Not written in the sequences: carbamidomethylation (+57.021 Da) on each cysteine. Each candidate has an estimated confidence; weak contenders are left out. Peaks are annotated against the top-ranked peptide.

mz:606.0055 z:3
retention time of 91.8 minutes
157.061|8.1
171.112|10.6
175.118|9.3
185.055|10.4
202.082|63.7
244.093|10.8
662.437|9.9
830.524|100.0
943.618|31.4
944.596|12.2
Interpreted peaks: 171.112: int(AV) | 175.118: y1 | 185.055: b2-NH3 | 202.082: b2 | 244.093: int(DQ) | 662.437: y5 | 830.524: y7 | 943.618: y8
Best hit: SNVDTDQIIPAVFLKR (90%)
Mods: none
Elemental formula: C81H134N22O25
Calculated monoisotopic mass: 1814.9890 Da
Explained intensity: 92%
Bonds covered: 5 of 15
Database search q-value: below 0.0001
Measured neutral mass: 1814.995 Da

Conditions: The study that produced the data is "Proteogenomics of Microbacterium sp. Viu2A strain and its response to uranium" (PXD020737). The specimen is from Microbacterium sp. Conditions of this sample: strain: Viu2A. Peptides were generated by digestion with trypsin. The measurements were made on Q Exactive HF.